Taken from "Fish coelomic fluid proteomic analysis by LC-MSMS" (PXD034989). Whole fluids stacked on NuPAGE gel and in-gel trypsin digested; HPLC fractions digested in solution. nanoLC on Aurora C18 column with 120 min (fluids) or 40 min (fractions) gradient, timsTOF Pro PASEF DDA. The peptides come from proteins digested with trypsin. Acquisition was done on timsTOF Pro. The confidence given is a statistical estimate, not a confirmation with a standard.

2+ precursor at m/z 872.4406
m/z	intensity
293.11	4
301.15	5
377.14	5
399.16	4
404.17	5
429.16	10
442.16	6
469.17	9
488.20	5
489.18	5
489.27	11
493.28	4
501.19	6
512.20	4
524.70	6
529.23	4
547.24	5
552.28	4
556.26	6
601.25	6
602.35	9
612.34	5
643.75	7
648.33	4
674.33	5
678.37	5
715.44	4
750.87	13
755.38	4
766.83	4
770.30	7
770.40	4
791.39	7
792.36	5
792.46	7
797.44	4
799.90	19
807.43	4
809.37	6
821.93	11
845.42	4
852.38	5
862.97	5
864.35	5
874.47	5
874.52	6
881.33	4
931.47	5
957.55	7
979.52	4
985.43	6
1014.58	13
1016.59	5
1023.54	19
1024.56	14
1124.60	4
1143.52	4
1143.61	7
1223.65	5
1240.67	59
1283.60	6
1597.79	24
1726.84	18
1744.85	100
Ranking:
  TSNSNPEGELLLGGIDK | 99%
PTMs: none
Precursor mass error: -1.2 ppm
Share of listed intensity explained: 29%
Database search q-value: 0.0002
Precursor neutral mass: 1742.867 Da
Order not fixed by the main ion series: S2-N5, E9-L10, G13-D16
Ion assignments:
489.27  y5
602.35  y6
715.44  y7
957.55  y9
1014.58  y10
1143.61  y11
1240.67  y12
821.93  y16^2
601.25  b6
1597.79  b16
1223.65  y12-17
612.34  y12-17^2
770.30  b8-17